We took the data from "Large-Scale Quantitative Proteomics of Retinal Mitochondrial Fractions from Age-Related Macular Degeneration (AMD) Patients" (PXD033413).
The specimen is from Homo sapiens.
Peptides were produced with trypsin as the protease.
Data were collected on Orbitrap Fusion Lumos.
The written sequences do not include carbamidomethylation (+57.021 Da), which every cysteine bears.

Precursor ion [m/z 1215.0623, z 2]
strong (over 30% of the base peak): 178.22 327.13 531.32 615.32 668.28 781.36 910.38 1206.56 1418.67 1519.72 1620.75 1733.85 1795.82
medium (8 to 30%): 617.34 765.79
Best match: YYTMHLTTLCNTSLDNPTQR (good)
Calculated monoisotopic mass: 2428.1151 Da; Precursor error: -2.1 ppm; Share of listed intensity explained: 50%; Bond coverage: 6 of 19; Source protein: ATP synthase mitochondrial F1 complex assembly factor 2 (ATPAF2, Q8N5M1); Protein positions: 103-122
Peak identities: 327.13: b2; 615.32: y5; 1206.56: prec-NH3 2+; 1418.67: y12; 1519.72: y13; 1620.75: y14; 1733.85: y15